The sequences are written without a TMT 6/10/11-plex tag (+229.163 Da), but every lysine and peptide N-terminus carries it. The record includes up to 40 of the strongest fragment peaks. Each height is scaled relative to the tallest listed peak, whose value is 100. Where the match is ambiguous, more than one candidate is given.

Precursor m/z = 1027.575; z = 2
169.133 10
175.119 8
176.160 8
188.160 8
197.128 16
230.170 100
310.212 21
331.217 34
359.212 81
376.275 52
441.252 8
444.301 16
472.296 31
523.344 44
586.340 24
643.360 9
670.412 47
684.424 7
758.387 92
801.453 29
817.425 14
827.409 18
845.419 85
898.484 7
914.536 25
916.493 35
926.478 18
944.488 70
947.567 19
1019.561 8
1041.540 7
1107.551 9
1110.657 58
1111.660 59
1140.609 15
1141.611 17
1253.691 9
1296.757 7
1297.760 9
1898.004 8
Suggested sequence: EINGDSVPVLMFFK
ID confidence: confident, 99%
Runners-up: none close
Formula: C90[13C]8H154N18[15N]2O25S; Explained intensity: 93%; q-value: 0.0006; Stretches of unproven order: none
Assigned peaks: int(VP-CO) (169.133) | int(VP) (197.128) | whole tag (230.170) | int(PVL) (310.212) | a1 (331.217) | b1 (359.212) | y1 (376.275) | int(PVLM) (441.252) | a2 (444.301) | b2 (472.296) | y2 (523.344) | b3 (586.340) | b4 (643.360) | y3 (670.412) | b5 (758.387) | y4 (801.453) | a6 (817.425) | b6-H2O (827.409) | b6 (845.419) | y5 (914.536) | a7 (916.493) | b7-H2O (926.478) | b7 (944.488) | b8 (1041.540) | y7 (1110.657) | y7 iso1 (1111.660) | b9 (1140.609) | b9 iso1 (1141.611) | b10 (1253.691) | y9 (1296.757) | y9 iso1 (1297.760)

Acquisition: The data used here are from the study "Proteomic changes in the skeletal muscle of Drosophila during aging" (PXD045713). Species of origin: Drosophila melanogaster. Sample conditions: run type: fraction series; strain: w1118; material: thorax (skeletal muscle), male; mixed conditions: age 1 week and 8 weeks; fraction: 7. The protein sample was treated with trypsin for digestion. Tandem mass spectra were obtained on Orbitrap Fusion by means of HCD fragmentation.